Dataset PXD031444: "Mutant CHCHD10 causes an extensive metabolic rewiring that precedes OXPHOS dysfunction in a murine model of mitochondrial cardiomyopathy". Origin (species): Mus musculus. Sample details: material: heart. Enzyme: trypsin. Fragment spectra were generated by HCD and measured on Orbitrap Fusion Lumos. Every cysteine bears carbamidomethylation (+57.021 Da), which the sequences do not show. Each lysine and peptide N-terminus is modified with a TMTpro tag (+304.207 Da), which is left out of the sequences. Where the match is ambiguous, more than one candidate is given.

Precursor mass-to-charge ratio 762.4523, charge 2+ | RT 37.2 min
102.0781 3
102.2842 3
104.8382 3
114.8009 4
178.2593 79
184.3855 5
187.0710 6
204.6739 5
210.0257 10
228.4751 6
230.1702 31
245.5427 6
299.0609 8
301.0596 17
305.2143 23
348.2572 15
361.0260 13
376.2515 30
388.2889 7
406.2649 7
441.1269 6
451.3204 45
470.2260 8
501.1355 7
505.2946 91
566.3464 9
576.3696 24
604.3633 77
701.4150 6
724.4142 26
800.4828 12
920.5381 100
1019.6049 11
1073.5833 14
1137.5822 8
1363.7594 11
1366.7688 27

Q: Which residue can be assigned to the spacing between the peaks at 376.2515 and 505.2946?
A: With a residue mass of 129.0426, glutamate (E) matches the gap of 129.0431.

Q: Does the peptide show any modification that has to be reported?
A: Modifications to report: none.

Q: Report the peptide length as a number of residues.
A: 9 amino acid residues.

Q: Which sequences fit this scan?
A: AEVPVSADK [almost certain]

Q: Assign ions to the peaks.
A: internal AD = 187.0710; cleaved tag = 305.2143; a_1 = 348.2572; b_1 = 376.2515; y_1 = 451.3204; internal PVSAD = 470.2260; b_2 = 505.2946; y_2 = 566.3464; a_3 = 576.3696; b_3 = 604.3633; b_4 = 701.4150; y_4 = 724.4142; b_5 = 800.4828; y_6 = 920.5381; y_7 = 1019.6049; b_8 = 1073.5833

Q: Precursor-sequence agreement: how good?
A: The calculated m/z equals 762.4499; accordingly, the error equals +3.2 ppm.

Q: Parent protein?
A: Protein angel homolog 2 (Angel2, Q8K1C0), residues 432 to 440.